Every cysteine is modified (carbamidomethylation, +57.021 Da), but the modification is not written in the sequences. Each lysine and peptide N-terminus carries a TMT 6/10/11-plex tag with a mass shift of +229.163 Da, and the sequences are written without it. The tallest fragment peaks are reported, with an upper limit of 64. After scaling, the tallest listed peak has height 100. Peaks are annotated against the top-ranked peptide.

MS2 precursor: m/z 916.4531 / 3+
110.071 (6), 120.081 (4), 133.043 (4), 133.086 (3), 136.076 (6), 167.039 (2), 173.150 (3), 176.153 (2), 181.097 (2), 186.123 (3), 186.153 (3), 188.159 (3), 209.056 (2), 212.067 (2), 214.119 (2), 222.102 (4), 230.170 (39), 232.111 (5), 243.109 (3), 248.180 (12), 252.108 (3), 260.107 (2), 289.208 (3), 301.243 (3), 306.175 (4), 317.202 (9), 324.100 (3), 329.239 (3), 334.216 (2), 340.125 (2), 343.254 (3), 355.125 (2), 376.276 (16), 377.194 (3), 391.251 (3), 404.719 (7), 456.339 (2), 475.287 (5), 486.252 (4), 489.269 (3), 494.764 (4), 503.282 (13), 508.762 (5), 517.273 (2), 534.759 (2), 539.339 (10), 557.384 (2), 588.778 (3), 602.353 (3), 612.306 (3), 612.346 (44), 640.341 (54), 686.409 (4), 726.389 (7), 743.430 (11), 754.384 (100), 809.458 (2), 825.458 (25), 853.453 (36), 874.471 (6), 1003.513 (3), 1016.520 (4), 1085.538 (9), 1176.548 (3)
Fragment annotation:
ion	m/z
immonium H	110.071
immonium F	120.081
immonium C(cam)	133.043
immonium Y	136.076
NV-28 internal	186.123
NV internal	214.119
intact tag	230.170
CV-28 internal	232.111
NQ internal	243.109
HN internal	252.108
CV internal	260.107
a1	289.208
b1	317.202
YC internal	324.100
y1	376.276
a2	475.287
b2	503.282
b6^2	508.762
y2	539.339
b7^2	588.778
a3	612.346
b3	640.341
y3	686.409
a4	726.389
y4	743.430
b4	754.384
a5	825.458
b5	853.453
y5	874.471
y6	1003.513
b6	1016.520
b7	1176.548
Plausible peptides:
1. SWHNVYCVINNQEMGFYK | 99%
PTMs: only the fixed ones; Share of listed intensity explained: 80%; From protein: Spectrin beta chain, non-erythrocytic 1 (SPTBN1, Q01082); Observed mass: 2746.337 Da

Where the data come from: Sample: Homo sapiens. The sample: material: secretome (cell culture supernatant). Enzyme: trypsin. Which instrument? Q Exactive.